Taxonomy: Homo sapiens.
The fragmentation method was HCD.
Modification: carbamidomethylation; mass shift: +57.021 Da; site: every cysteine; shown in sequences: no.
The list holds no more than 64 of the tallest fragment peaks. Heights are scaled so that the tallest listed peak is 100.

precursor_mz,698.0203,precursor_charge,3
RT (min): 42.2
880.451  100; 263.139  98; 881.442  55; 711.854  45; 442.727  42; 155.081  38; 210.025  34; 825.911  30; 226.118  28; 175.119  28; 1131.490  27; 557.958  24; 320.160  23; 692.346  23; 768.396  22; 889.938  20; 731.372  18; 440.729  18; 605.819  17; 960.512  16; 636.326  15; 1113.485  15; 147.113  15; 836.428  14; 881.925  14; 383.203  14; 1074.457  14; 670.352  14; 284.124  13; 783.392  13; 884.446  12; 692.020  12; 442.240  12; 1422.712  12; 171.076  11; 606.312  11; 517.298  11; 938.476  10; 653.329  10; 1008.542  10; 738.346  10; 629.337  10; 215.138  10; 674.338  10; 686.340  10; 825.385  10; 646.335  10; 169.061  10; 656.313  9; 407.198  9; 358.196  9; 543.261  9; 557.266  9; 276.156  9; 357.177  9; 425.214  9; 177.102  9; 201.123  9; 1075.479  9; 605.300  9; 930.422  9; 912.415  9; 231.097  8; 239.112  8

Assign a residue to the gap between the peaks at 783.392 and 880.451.
The step is 97.059; proline (P) has residue mass 97.053 and matches it.

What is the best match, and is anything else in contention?
1. ANKQDLPDAMKPHEIQEK [0.99]

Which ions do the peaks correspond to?
y1: 147.113
y2: 276.156
y4: 517.298
y5: 646.335
y6: 783.392
y7: 880.451
y7^2: 440.729
y8: 1008.542
y10^2: 605.819
y12: 1422.712
y12^2: 711.854
y13^2: 768.396
y14^2: 825.911
y15^2: 889.938
y16^3: 636.326
y17^3: 674.338
b4: 442.240
b5: 557.266
b6: 670.352
b2-17: 169.061
b4-17: 425.214
b6-17: 653.329
precursor-18^3: 692.020
precursor-17^3: 692.346
internal PDA: 284.124
internal QDL: 357.177
internal PDAMK: 543.261
internal PHEIQ: 605.300